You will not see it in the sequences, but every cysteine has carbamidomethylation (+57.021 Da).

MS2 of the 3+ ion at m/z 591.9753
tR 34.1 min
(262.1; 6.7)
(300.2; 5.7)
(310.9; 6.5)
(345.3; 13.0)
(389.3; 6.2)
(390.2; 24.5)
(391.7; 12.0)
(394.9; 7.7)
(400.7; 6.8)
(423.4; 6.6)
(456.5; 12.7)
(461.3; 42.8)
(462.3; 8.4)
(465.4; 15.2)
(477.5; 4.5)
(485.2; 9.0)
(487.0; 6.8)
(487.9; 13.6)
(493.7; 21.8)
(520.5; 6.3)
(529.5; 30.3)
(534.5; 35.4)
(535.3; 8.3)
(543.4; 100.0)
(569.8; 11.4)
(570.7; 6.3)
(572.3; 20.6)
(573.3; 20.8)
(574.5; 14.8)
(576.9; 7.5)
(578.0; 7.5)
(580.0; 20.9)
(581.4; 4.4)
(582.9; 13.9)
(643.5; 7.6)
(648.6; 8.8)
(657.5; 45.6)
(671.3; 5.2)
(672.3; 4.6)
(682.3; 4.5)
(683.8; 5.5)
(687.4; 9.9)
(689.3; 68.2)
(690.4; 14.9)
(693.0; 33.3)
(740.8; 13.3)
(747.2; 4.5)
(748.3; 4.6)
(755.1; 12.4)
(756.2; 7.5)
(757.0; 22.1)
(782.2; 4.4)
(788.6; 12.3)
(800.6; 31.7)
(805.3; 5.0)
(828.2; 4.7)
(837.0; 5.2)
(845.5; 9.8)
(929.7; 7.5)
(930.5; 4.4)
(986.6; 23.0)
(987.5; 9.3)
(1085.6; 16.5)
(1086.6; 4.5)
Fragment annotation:
262.1: y2
345.3: y6++
390.2: y3
400.7: b7++
423.4: y8++
461.3: y4
462.3: y4 13C
465.4: b8++
487.9: y9++
493.7: b9++
534.5: b10-H2O++
543.4: b10++
572.3: y5-H2O
573.3: y5-NH3
648.6: b12-H2O++
657.5: b12++
671.3: y6-H2O
683.8: b13-H2O++
687.4: b6
689.3: y6
690.4: y6 13C
693.0: b13++
757.0: b14++
800.6: b15++ or b7
845.5: y8
986.6: b9
987.5: b9 13C
1085.6: b10
1086.6: b10 13C
Shortlist: {"RLDSNTLEGVVEAQSR": "99%"}
PTMs: none
Elemental formula: C72H124N24O28
Theoretical neutral mass: 1772.9017 Da
Mass error: +1.3 ppm
Intensity explained: 68%
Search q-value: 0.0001
From protein: Uncharacterized protein (Tb08.28L1.320, Q57YY3)
Taxon: Trypanosoma brucei

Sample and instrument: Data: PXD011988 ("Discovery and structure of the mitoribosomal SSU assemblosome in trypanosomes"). This sample is of Trypanosoma brucei brucei TREU927 origin. Experimental condition: strain: TREU927; material: affinity-purified mitoribosomal small subunit assembly intermediate. Proteins were proteolysed with trypsin. Instrument | LTQ Orbitrap Elite. Expect fragment mass errors of up to 0.5 m/z.